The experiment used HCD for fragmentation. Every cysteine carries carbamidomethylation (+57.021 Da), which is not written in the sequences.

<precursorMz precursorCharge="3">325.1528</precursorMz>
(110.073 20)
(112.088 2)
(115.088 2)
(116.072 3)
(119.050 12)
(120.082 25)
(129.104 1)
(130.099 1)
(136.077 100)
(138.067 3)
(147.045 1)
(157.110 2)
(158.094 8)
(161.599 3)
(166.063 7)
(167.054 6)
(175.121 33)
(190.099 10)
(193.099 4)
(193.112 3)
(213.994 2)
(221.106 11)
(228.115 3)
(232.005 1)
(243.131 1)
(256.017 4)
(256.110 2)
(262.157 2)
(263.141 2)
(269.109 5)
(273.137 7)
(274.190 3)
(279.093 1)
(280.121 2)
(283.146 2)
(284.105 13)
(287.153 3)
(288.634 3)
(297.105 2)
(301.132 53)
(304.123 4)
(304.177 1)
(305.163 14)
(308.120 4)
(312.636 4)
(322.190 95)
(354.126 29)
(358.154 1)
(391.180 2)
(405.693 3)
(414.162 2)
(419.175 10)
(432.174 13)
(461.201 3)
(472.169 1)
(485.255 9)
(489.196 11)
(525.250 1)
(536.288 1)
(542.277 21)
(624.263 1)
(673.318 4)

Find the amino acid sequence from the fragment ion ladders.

The precursor's neutral mass is 972.437 Da, given m/z 325.1528 and charge 3+.

y ions: C-terminus first, starting mass water plus a proton (19.018):
y1 175.121: +156.103 = R
y2 322.190: +147.069 = F
y3 485.255: +163.065 = Y
y4 542.277: +57.022 = G
y5 673.318: +131.041 = M
Taking the last y ion from MH+ leaves 300.13 = a gap that fits H + Y, or N + W (order open)

The b ions, taken from the N-terminus, build up from a proton (1.007):
b2 301.132: +300.125 = a gap that fits H + Y, or N + W (order open)
b3 432.174: +131.042 = M
b4 489.196: +57.022 = G
Spacing between the final b ion and MH+ minus water: 466.24 = residues not identified by this step

Sequence with mass gaps: {300.125}MGYFR.

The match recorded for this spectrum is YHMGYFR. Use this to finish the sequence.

300.125 = YH (calculated 300.122)
Whole peptide: calculated 972.428 Da, measured 972.437.

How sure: almost certain
Fragment ions: 110.073 is imm H; 112.088 is imm R-NH3; 120.082 is imm F; 136.077 is imm Y; 157.110 is y1-H2O; 158.094 is y1-NH3; 161.599 is y2^2; 175.121 is y1; 243.131 is y3^2; 269.109 is HM internal; 273.137 is a2; 301.132 is b2; 304.177 is y2-H2O; 305.163 is y2-NH3; 322.190 is y2; 405.693 is y6^2; 414.162 is b3-H2O; 432.174 is b3; 461.201 is a4; 485.255 is y3; 489.196 is b4; 525.250 is y4-NH3; 542.277 is y4; 673.318 is y5